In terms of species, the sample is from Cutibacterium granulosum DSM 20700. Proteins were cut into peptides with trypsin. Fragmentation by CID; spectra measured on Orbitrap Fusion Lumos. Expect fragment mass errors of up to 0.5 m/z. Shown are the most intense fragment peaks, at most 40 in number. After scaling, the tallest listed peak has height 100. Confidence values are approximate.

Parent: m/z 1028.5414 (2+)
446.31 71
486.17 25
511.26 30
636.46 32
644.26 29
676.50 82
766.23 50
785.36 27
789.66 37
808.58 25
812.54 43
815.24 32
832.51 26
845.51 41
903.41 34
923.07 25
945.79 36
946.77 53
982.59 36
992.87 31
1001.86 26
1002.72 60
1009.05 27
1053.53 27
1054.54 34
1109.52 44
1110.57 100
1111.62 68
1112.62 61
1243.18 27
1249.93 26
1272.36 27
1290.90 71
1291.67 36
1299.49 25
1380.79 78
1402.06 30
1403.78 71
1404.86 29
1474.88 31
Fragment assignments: 446.31 = y4+, 676.50 = y6+ +MV, 789.66 = y7+ +I, 1290.90 = y11+, 1403.78 = y12+ +L, 1474.88 = y13+ +A, 766.23 = b8+, 1380.79 = b13+, 636.46 = b7-NH3+, 1404.86 = y12+ isotope
Interpretation: AAPVNEALMEQLIMVDALK
Assignment confidence: 85%
Close rivals: other, probability 15%
Modified residues: none
Chemical formula: C90H154N22O28S2
Mass error: -3.0 ppm
Intensity explained: 33%
Cleavages seen: 6 of 18
Protein's organism: Cutibacterium granulosum
Termini: one end was not made by the enzyme